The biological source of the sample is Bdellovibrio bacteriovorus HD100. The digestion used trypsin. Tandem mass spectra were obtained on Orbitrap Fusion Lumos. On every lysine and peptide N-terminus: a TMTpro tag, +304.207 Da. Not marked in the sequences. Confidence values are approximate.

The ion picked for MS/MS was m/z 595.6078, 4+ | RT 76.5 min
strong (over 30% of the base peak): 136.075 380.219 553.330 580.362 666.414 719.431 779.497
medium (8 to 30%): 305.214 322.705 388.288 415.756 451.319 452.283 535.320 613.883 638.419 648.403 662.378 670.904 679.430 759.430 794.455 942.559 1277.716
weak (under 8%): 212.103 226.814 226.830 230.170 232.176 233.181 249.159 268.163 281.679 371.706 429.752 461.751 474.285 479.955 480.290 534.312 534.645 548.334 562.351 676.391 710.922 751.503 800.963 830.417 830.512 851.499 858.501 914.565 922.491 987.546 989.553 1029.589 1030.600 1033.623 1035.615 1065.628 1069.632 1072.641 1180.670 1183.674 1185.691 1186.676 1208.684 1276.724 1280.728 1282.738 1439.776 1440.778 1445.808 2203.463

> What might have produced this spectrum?
1. FTLIYPNKDVEK, probability 0.99

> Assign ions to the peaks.
| m/z | ion |
|---|---|
| 136.075 | Y immonium |
| 212.103 | int. PN |
| 281.679 | y2-H2O++ |
| 305.214 | tag ion |
| 451.319 | y1 |
| 452.283 | b1 |
| 479.955 | y7+++ |
| 480.290 | y7+++ isotope |
| 534.312 | y8+++ |
| 534.645 | y8+++ isotope |
| 535.320 | b2-H2O |
| 548.334 | int. KD |
| 553.330 | b2 |
| 562.351 | y2-H2O |
| 580.362 | y2 |
| 613.883 | y5++ |
| 638.419 | a3 |
| 648.403 | b3-H2O |
| 662.378 | int. NKD |
| 666.414 | b3 |
| 670.904 | y6++ |
| 679.430 | y3 |
| 710.922 | y7-NH3++ |
| 719.431 | y7++ |
| 751.503 | a4 |
| 759.430 | int. PNKD |
| 779.497 | b4 |
| 794.455 | y4 |
| 800.963 | y8++ |
| 858.501 | int. PNKDV |
| 914.565 | a5 |
| 942.559 | b5 |
| 987.546 | int. PNKDVE |

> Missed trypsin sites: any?
The enzyme failed to cut after K8, giving a count of 1.

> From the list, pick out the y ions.
y1, y2, y3, y4, y5, y6, y7 and y8.

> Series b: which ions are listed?
b1, b2, b3, b4 and b5.

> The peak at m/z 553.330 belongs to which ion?
m/z 553.330 is due to b2, that is, the first 2 residues (FT), charge 1+.